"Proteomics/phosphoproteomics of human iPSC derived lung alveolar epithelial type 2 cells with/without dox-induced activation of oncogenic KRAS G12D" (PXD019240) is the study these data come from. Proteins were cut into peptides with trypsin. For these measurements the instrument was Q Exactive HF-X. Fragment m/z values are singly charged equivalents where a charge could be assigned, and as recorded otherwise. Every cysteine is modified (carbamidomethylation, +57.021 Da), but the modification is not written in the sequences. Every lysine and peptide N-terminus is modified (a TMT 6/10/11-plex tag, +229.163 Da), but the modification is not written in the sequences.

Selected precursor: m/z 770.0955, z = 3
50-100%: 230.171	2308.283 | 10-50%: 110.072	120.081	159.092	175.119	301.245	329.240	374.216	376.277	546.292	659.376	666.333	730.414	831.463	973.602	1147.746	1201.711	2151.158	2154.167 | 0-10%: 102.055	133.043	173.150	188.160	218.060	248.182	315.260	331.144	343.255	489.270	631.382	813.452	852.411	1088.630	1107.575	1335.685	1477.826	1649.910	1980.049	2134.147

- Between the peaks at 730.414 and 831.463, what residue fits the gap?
  The observed gap, 101.049, agrees with the residue mass of threonine (T), 101.048.

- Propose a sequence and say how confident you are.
  VCGLATFEIDLKEAQR, confident, 99%

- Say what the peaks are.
  102.055 = imm. E; 120.081 = imm. F; 133.043 = imm. C(cam); 175.119 = y1; 218.060 = internal CG; 230.171 = cleaved tag; 301.245 = a1; 329.240 = b1; 331.144 = internal CGL; 374.216 = y3; 489.270 = b2; 546.292 = b3; 631.382 = a4; 659.376 = b4; 730.414 = b5; 813.452 = b6-H2O; 831.463 = b6; 973.602 = y6; 1088.630 = y7; 1107.575 = b8; 1201.711 = y8; 1335.685 = b10; 1477.826 = y10; 1649.910 = y12; 1980.049 = y15; 2308.283 = prec

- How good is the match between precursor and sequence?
  The calculated value is m/z 770.0960, and the resulting error is -0.7 ppm.

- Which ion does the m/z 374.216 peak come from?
  That peak, m/z 374.216, is y3: the last 3 residues (AQR), charge 1+.

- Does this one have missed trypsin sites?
  The count is 1, after K12.